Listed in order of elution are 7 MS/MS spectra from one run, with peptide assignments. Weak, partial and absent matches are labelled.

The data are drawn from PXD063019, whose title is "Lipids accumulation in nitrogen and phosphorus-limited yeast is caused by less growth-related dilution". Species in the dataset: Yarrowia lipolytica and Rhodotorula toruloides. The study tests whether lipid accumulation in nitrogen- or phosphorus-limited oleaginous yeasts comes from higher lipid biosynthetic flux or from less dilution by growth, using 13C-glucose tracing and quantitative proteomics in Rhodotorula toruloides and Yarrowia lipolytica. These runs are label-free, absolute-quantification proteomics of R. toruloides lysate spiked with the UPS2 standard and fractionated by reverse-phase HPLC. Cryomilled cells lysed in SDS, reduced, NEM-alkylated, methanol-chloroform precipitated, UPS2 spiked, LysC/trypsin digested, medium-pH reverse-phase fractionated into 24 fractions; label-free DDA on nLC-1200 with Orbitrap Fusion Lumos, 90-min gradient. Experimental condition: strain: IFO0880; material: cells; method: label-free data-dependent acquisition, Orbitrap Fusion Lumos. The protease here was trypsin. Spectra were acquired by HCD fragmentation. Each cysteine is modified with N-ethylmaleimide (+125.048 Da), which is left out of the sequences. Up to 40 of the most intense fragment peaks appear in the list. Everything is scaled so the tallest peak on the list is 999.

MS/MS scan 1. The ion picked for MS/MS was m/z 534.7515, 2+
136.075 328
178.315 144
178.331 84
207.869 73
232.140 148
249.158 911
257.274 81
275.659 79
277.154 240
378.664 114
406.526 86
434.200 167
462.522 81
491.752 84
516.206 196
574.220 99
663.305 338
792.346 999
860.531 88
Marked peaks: 232.14 is y2 +GR; 434.20 is y4 +SD; 663.31 is y6 +QT; 792.35 is y7 +E; 277.15 is b2 +YI; 249.16 is a2; 136.08 is imm. Y
Candidate sequences:
1. YIEQTSDGR - 80%

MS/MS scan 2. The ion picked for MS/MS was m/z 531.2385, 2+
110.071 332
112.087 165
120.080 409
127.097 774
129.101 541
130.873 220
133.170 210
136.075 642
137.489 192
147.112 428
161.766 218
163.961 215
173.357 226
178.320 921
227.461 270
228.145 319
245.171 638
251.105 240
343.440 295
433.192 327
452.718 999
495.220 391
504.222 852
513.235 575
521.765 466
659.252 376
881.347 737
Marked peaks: -
Candidate sequences: no confident match

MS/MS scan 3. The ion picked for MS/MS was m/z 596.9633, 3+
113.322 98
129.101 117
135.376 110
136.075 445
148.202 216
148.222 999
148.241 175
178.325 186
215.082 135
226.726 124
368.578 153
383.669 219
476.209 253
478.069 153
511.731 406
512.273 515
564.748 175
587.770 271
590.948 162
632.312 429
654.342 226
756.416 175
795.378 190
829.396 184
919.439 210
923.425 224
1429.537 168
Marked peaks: -
Candidate sequences: no peptide assigned

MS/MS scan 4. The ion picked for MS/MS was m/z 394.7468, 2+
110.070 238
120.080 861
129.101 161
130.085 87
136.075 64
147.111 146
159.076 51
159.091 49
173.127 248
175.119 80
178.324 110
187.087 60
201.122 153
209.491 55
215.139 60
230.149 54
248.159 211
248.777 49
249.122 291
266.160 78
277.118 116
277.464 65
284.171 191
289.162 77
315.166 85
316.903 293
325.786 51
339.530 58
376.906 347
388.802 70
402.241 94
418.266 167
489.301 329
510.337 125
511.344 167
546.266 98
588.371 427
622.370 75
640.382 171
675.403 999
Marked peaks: 147.11 is y1 +K; 248.16 is y2 +T; 418.27 is y4 +GI; 489.30 is y5 +A; 588.37 is y6 +V; 675.40 is y7 +S; 201.12 is b2 +IS; 129.10 is y1-H2O; 130.09 is y1-NH3; 230.15 is y2-H2O; 173.13 is a2; 315.17 is int. SVAG
Candidate sequences:
1. ISVAGITK - 95%
Chemical formula: C35H65N9O11; Explained intensity: 43%; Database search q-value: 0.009; Order not fixed by the main ion series: G5-I6

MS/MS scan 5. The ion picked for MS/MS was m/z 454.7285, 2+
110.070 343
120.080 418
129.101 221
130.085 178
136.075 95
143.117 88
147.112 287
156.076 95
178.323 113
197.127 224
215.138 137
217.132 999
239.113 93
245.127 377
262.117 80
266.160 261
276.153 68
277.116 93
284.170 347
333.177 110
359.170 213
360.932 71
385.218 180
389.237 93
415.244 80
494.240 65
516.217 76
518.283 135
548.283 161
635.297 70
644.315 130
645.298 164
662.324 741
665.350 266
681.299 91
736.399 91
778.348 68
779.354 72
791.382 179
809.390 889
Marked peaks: -
Candidate sequences: unidentified

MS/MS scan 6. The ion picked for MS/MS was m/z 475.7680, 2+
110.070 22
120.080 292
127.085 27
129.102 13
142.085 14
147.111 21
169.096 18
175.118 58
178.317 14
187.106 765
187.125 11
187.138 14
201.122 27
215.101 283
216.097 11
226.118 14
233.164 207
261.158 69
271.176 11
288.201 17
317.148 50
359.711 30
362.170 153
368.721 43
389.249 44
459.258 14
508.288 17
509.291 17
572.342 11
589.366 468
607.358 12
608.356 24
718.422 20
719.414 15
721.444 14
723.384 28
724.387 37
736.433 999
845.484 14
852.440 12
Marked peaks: 175.12 is y1 +R; 288.20 is y2 +L; 389.25 is y3 +T; 589.37 is y5 +IS; 736.43 is y6 +F; 368.72 is y6²⁺; 215.10 is b2 +DV; 362.17 is b3 +F; 271.18 is y2-NH3; 459.26 is y4-NH3; 572.34 is y5-NH3; 718.42 is y6-H2O; 719.41 is y6-NH3; 359.71 is y6-H2O²⁺; 187.11 is a2; 201.12 is int. IS; 233.16 is int. FI-CO; 261.16 is int. FI; 120.08 is imm. F
Candidate sequences:
1. DVFISTLR - 85%
Chemical formula: C43H71N11O13; Explained intensity: 90%; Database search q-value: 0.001; Order not fixed by the main ion series: D1-V2, I4-S5

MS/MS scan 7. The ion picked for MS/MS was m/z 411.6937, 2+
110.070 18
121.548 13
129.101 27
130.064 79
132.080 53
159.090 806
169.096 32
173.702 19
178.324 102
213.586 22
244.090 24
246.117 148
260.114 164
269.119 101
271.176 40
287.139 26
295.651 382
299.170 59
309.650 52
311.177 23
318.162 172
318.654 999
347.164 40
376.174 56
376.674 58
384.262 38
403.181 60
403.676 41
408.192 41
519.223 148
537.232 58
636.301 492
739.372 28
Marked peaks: -
Candidate sequences: unassigned